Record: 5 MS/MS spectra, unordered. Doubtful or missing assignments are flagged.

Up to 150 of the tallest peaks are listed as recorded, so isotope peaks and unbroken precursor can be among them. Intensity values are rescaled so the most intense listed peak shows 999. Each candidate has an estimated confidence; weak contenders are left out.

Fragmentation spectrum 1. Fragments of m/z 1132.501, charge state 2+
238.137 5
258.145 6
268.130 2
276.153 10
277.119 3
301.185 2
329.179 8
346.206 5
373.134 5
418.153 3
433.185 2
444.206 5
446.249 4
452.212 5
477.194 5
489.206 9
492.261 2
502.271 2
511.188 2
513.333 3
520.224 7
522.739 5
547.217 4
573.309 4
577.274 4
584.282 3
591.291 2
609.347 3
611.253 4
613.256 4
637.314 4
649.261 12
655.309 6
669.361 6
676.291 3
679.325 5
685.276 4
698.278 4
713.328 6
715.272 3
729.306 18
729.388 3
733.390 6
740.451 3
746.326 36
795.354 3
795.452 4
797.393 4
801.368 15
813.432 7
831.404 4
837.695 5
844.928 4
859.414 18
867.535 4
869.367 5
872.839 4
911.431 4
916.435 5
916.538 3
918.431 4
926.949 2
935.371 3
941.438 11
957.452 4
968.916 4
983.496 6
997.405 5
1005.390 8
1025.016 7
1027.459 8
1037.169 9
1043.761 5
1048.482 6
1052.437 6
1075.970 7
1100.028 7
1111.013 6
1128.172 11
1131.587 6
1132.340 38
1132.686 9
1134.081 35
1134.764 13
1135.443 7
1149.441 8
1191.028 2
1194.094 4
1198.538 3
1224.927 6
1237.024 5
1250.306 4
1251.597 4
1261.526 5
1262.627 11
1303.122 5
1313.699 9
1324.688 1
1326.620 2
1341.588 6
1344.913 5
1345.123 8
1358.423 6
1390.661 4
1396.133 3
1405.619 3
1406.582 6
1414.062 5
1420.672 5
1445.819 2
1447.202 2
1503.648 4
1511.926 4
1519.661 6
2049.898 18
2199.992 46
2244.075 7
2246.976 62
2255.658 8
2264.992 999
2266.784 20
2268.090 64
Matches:
* NTLC[Carbamidomethyl]WAIGSISGAM[Oxidation]HEEDEK [0.60]
* anything else [0.40]
Peak identities:
746.326 b6
729.306 b6-NH3
859.414 b7
649.261 y5
276.153 y2
489.206 b4
329.179 b3
520.224 y4
1341.588 y13-CH4SO
258.145 y2-H2O
1261.526 y11
916.435 b8
869.367 y7-CH4SO
795.354 y15++
301.185 a3

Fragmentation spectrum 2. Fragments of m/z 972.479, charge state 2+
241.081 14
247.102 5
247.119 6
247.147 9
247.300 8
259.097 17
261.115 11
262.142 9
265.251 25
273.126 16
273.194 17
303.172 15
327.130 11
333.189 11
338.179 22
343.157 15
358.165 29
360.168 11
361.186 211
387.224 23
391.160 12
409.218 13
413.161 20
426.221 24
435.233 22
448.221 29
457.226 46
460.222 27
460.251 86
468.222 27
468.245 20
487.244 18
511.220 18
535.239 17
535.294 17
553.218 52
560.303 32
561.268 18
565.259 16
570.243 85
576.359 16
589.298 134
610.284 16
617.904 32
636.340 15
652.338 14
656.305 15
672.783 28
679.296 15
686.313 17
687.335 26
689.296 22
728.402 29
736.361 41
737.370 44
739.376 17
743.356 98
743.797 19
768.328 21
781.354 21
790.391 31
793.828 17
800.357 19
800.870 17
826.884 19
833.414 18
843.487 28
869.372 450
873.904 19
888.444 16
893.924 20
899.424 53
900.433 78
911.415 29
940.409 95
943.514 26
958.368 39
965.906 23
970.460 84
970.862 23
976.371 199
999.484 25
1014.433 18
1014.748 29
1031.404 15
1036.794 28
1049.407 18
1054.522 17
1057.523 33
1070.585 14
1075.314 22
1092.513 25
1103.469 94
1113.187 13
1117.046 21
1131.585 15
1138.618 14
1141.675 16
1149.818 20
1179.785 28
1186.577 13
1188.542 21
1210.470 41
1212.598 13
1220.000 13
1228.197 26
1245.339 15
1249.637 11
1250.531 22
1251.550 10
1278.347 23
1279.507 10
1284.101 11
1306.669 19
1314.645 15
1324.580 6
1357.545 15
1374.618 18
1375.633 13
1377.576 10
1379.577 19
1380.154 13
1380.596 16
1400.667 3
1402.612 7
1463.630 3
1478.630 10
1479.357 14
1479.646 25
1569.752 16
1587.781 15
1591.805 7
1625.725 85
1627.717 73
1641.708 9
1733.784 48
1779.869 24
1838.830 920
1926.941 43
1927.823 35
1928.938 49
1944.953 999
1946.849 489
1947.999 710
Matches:
* EEVVLWMNTVGPYHNR [0.90]
Chemical formula: C87H130N24O25S
Organism: Mus musculus
Order not fixed by the main ion series: N8-V10, G11-Y13, H14-R16
Peak identities:
743.356 y6
899.424 y15-NH3++
457.226 b4
1057.523 y9
358.165 b3
426.221 y3
1188.542 y10
1374.618 y11
259.097 b2
1569.752 y13-NH3
679.296 y11-NH3++
241.081 b2-H2O

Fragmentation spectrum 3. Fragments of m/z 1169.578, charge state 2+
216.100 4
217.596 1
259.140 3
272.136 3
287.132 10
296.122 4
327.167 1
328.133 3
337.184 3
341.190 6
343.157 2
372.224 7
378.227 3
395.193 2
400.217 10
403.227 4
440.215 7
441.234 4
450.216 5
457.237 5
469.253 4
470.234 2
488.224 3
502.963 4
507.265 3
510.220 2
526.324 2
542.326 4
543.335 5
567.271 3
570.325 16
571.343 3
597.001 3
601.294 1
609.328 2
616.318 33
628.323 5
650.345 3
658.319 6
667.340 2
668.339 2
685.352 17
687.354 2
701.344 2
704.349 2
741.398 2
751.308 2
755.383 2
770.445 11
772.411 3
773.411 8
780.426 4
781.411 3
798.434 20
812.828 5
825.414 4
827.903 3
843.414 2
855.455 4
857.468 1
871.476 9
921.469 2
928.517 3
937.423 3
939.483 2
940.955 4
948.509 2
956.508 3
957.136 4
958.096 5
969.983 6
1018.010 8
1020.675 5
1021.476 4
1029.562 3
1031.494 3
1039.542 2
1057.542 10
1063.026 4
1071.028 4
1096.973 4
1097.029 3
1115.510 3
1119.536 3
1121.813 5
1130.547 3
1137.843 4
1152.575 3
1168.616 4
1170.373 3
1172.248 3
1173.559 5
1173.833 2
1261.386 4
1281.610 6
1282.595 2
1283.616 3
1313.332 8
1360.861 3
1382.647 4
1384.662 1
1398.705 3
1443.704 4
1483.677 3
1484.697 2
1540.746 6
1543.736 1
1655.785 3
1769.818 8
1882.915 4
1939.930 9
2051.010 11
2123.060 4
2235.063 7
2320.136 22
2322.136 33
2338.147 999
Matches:
* NTAIGIDLGTTYSC[Carbamidomethyl]VGVFQHGK [0.90]
Chemical formula: C102H160N28O33S
Order not fixed by the main ion series: N1-T2, Y12-S13, G16-V17, H20-K22
Peak identities:
2338.147 p
616.318 y5
798.434 b8
685.352 b7
570.325 b6
287.132 b3
1057.542 b11
400.217 b4
871.476 y8
1018.010 y19-NH3++
440.215 b5-NH3
372.224 a4
1540.746 y14
341.190 y3
1281.610 y11
969.983 y18++
457.237 b5
2123.060 y20
780.426 b8-H2O
469.253 y4
1382.647 y12
216.100 b2
855.455 b9
542.326 a6
772.411 y7
956.508 b10
1031.494 y9
259.140 a3
781.411 b8-NH3
1483.677 y13
939.483 b10-NH3
1039.542 b11-H2O
667.340 b7-H2O
755.383 y7-NH3

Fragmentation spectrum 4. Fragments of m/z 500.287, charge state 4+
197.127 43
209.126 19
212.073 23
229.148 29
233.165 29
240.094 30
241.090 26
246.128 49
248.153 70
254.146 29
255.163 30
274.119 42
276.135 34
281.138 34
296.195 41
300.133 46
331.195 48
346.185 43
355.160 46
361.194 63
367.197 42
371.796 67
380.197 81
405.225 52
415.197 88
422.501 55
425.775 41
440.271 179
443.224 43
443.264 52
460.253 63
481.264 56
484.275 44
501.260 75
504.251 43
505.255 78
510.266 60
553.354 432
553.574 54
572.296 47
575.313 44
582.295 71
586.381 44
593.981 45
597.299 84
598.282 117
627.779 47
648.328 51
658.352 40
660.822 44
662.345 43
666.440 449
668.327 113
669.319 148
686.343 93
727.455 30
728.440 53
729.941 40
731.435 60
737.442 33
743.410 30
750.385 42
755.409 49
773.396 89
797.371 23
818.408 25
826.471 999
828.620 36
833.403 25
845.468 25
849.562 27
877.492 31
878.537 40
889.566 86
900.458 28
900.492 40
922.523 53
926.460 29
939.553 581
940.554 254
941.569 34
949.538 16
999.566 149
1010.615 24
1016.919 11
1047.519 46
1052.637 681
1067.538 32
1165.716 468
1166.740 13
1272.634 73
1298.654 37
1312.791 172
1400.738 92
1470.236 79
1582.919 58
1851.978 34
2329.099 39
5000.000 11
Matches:
* NTSLAGAAFLLLC[Carbamidomethyl]LLHKR [0.99]
Chemical formula: C90H152N26O23S
Order not fixed by the main ion series: N1-L4, A5-A8, H16-R18
Peak identities:
826.471 y6
1052.637 y8
939.553 y7
1165.716 y9
666.440 y5
553.354 y4
940.554 y7 13C
440.271 y3
1312.791 y10
999.566 p++
669.319 b8-NH3
598.282 b7-NH3
668.327 b8-H2O
686.343 b8
597.299 b7-H2O
1582.919 y14
922.523 y7-NH3
405.225 y6-NH3++
246.128 internal LC[Carbamidomethyl]-CO
274.119 internal LC[Carbamidomethyl]
658.352 a8
833.403 b9

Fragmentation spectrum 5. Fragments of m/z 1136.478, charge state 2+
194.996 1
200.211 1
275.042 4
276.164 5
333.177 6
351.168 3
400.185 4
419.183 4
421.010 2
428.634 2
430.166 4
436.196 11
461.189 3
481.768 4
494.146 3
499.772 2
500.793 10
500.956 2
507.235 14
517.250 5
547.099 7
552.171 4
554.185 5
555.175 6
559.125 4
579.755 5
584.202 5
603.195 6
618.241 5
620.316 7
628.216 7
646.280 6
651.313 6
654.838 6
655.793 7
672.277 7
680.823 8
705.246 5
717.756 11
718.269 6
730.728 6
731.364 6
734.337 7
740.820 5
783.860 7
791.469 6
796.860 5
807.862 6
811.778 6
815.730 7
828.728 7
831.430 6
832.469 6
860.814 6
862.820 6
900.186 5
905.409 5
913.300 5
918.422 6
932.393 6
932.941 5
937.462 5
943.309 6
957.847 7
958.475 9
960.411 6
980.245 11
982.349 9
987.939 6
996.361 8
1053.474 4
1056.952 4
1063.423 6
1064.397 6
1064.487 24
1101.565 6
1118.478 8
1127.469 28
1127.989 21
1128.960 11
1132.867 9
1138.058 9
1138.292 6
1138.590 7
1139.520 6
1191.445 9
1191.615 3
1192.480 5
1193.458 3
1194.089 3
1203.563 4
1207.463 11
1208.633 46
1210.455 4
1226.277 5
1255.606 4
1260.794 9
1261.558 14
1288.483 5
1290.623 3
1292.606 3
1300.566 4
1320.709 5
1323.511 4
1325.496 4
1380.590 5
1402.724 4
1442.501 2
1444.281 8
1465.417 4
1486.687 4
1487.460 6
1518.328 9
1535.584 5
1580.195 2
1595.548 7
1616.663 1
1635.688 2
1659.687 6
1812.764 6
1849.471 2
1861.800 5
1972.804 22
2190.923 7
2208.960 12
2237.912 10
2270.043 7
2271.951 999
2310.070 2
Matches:
* EGIC[Carbamidomethyl]GSC[Carbamidomethyl]AM[Oxidation]NINGGNTLAC[Carbamidomethyl]TR [0.60]
* anything else [0.40]
Peak identities:
2271.951 p
1127.469 p-H2O++
1972.804 y18
1127.989 p-NH3++
507.235 y4
436.196 y3
1191.445 b11-H2O
982.349 b9
620.316 y5
1812.764 y17
276.164 y2
1323.511 b12
1290.623 y12

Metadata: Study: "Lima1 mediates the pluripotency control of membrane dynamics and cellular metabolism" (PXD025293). Sample: Mus musculus. Proximity-biotinylated lysates (1 mg) digested with LysC/trypsin; biotinylated peptides enriched with anti-biotin antibody beads; C18 Stage tips; nanoElute C18 90 min gradient; timsTOF Pro positive mode PASEF. Digestion of the proteins employed trypsin. Data acquired on timsTOF Pro. Fragments with a clear isotope pattern were recalculated as singly charged ions.